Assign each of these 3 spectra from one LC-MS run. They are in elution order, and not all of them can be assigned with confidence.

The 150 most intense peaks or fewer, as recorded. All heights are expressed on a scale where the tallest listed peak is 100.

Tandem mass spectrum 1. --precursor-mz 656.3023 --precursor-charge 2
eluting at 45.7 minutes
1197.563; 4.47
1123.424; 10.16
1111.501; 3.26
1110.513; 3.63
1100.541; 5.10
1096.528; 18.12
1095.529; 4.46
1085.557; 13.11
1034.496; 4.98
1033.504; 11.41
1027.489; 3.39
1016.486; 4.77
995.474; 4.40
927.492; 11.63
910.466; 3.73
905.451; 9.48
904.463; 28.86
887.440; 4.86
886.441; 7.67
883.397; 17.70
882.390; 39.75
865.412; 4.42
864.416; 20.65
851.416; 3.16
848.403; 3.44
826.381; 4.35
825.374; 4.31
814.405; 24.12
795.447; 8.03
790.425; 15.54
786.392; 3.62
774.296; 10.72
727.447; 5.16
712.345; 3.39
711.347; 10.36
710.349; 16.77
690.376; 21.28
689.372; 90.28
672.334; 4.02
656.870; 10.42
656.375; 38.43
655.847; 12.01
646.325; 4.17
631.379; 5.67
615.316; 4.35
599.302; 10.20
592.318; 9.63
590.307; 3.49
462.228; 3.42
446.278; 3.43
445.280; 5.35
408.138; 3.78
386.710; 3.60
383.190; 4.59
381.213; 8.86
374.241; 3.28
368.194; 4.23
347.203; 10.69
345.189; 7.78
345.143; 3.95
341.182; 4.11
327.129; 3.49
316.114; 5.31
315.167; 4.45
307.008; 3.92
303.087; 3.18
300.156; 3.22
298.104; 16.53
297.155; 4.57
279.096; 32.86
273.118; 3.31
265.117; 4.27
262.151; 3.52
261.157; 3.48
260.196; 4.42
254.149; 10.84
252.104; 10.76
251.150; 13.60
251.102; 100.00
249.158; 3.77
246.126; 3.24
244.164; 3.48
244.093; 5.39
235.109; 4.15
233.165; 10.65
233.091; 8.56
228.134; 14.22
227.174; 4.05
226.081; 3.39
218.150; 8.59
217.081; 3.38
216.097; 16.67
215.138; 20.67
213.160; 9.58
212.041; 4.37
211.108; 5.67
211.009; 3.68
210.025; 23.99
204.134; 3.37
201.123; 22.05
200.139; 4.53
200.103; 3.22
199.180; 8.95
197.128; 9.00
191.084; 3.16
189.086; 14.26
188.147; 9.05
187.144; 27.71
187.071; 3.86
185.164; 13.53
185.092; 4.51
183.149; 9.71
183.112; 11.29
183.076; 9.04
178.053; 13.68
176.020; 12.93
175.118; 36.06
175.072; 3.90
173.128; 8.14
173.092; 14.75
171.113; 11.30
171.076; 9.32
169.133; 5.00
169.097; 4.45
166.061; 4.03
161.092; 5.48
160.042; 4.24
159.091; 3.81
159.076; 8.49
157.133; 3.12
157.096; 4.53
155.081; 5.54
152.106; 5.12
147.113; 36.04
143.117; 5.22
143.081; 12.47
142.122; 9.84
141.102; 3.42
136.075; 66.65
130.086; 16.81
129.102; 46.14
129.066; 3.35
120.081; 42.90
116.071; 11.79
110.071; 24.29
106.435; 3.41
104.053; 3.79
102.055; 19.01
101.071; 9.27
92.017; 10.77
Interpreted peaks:
* 175.118 = y1
* 347.203 = y3
* 462.228 = y4
* 710.349 = y6
* 825.374 = y7
* 882.390 = y8
* 995.474 = y9
* 1110.513 = y10
* 316.114 = b3
* 183.076 = b2-18
* 298.104 = b3-18
* 102.055 = a1
* 173.092 = a2
* 120.081 = F immonium
* 711.347 = y6 iso1
* 712.345 = y6 iso2
* 826.381 = y7 iso1
* 883.397 = y8 iso1
Sequence: EADIGDTFDTAR via the M+1 peak
Confidence: probable, 85%
Also possible: anything else (unlikely, 15%)
PTMs: none; Matched intensity: 16%; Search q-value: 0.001; Observed mass: 1310.590 Da (M+1 peak)

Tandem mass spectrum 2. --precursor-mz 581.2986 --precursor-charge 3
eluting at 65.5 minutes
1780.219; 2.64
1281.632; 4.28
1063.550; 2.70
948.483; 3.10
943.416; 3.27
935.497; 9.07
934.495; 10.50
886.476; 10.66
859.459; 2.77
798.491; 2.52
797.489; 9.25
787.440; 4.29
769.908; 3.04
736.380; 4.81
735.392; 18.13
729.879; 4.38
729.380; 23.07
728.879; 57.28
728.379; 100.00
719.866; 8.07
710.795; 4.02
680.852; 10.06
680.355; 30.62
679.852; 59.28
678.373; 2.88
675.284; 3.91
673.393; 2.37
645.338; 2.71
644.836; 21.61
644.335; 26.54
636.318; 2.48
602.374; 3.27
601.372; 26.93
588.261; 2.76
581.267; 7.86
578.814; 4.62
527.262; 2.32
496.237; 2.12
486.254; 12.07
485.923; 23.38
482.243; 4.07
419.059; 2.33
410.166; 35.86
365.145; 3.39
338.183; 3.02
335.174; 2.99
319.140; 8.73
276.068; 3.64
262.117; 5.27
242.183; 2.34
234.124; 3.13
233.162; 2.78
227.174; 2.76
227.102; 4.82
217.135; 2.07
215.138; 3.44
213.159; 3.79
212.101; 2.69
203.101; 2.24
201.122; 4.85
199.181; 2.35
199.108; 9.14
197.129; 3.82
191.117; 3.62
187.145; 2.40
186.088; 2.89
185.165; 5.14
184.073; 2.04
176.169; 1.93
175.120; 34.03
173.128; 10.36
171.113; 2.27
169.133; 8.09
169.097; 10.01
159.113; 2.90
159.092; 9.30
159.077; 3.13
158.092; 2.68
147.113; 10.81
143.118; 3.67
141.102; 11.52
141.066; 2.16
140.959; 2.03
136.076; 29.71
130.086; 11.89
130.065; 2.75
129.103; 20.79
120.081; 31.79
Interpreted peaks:
* 175.120 = y1
* 886.476 = y7
* 578.814 = y9(2+)
* 644.335 = y10(2+)
* 679.852 = y11(2+)
* 728.379 = y12(2+)
* 485.923 = y12(3+)
* 158.092 = y1-17
* 719.866 = y12-17(2+)
* 159.092 = W immonium
* 486.254 = y12(3+) iso1
* 644.836 = y10(2+) iso1
* 645.338 = y10(2+) iso2
* 680.355 = y11(2+) iso1
* 680.852 = y11(2+) iso2
* 728.879 = y12(2+) iso1
* 729.380 = y12(2+) iso2
* 729.879 = y12(2+) iso3
Sequence: GDIPAMNRPSWILDR via the M+1 peak
Confidence: probable, 90%
PTMs: none; Matched intensity: 50%; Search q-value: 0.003; Observed mass: 1740.874 Da (M+1 peak)

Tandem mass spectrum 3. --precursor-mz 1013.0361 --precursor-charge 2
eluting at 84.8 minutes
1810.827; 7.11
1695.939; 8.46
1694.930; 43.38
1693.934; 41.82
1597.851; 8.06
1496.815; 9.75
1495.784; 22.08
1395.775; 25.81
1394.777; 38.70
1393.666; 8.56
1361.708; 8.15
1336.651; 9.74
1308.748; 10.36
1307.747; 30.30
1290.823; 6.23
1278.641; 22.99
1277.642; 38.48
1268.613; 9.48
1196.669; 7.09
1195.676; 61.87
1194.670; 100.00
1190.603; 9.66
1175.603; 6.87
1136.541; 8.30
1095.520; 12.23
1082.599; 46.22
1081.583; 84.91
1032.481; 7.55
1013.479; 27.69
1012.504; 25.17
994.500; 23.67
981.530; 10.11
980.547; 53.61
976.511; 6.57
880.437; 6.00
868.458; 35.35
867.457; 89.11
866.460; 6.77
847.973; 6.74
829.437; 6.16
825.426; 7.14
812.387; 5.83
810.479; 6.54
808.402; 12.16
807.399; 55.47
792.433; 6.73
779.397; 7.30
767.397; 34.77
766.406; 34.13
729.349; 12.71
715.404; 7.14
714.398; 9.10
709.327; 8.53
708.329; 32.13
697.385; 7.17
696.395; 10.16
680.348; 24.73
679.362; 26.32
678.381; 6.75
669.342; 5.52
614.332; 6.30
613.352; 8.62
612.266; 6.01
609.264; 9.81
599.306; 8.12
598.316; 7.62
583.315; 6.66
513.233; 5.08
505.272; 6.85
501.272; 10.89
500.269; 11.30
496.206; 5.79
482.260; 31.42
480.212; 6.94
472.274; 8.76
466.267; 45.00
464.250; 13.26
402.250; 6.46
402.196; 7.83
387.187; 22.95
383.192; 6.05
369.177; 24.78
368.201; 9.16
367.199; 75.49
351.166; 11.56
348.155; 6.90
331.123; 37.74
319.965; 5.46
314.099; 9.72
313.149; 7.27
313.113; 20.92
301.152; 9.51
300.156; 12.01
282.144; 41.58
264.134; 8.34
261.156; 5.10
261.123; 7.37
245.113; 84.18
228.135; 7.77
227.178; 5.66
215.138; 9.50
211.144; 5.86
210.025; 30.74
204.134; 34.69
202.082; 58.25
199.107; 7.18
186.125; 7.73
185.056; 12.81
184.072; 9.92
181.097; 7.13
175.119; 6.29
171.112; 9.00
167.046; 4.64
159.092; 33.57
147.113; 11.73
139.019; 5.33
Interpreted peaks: no assignments
Sequence: unidentified
Observed mass: 2024.058 Da

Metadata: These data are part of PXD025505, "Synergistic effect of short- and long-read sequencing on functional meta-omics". Conditions of this sample: organism: human gut metagenome; material: feces; clinical group: healthy; extract: protein fraction from sequential DNA/RNA/protein extraction, in-gel tryptic digest. The proteins underwent trypsin digestion. Instrument: Q Exactive HF.